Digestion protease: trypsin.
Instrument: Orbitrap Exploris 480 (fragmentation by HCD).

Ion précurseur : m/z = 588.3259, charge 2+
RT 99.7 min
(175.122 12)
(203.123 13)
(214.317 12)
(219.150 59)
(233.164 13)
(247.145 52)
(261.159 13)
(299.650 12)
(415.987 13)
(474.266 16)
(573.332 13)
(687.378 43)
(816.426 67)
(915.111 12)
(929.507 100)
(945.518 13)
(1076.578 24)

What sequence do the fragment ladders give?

Precursor (2+) at m/z 588.3259: neutral mass 1174.637 Da.

With water plus a proton (19.018) as the starting point, the y ladder from the C-terminus reads:
y? 474.266: +455.248 = an unread stretch
y? 573.332: +99.066 = V
y? 687.378: +114.046 = N
y? 816.426: +129.048 = E
y? 929.507: +113.081 = L/I
y? 1076.578: +147.071 = F
Mass difference, last y ion to MH+: 99.07 = V

That gives VFLENV[gap 455.248]; these steps do not settle the rest. I and L are not distinguished.

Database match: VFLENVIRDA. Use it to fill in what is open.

455.248 = IRDA (calculated 455.249)
The peptide's calculated mass is 1174.635 Da.

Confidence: confident, 99%
Interpreted peaks:
929.51  y8
816.43  y7
219.15  a2
247.15  b2
687.38  y6
1076.58  y9
474.27  y4
233.16  internal-FL-CO
261.16  internal-FL
573.33  y5